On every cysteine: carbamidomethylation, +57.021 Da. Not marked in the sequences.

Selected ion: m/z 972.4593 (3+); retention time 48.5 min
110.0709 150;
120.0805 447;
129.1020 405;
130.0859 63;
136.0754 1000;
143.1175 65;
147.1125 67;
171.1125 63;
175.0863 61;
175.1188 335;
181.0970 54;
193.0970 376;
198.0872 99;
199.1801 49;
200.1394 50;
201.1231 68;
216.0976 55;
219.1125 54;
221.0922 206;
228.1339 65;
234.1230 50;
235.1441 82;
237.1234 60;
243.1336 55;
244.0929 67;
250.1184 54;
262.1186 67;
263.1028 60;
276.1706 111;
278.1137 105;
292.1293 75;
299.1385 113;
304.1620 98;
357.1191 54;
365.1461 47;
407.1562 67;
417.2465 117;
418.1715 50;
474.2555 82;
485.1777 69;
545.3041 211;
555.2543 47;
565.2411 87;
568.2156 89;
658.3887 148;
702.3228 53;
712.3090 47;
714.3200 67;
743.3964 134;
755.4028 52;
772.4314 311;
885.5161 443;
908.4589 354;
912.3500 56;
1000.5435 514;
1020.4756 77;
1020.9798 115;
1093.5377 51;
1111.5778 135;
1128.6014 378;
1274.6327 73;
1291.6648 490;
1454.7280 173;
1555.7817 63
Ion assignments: 120.0805: imm F | 136.0754: imm Y | 175.1188: y1 | 193.0970: a2 | 198.0872: int. GSA-H2O | 200.1394: int. LN-CO | 216.0976: int. GSA | 219.1125: int. AF | 221.0922: b2 | 228.1339: int. LN | 243.1336: int. LE | 244.0929: int. DQ | 250.1184: a3 | 276.1706: int. FK | 278.1137: b3 | 292.1293: int. YQ | 304.1620: y2 | 365.1461: b4 | 407.1562: int. YQD | 417.2465: y3 | 418.1715: b5-H2O | 545.3041: y4 | 565.2411: b6-H2O | 658.3887: y5 | 712.3090: b7-H2O | 755.4028: y6-NH3 | 772.4314: y6 | 885.5161: y7 | 1000.5435: y8 | 1020.4756: y16-H2O++ | 1020.9798: y16-H2O++ isotope | 1093.5377: y17++ | 1111.5778: y9-NH3 | 1128.6014: y9 | 1274.6327: y10-NH3 | 1291.6648: y10 | 1454.7280: y11 | 1555.7817: y12
Possible sequences:
  GYGSAFFKW(ox)GDQTYYQDLNIQLER [0.55]
  anything else [0.45]

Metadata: The sample was sourced from Prevotella intermedia ATCC 25611 = DSM 20706. Conditions of this sample: strain: ATCC 25611; medium: brain-heart infusion and tryptic soy broth with hemin, vitamin K and cysteine; time: 24 h growth. Proteins were digested with trypsin. The measurements were made on Orbitrap Fusion Lumos.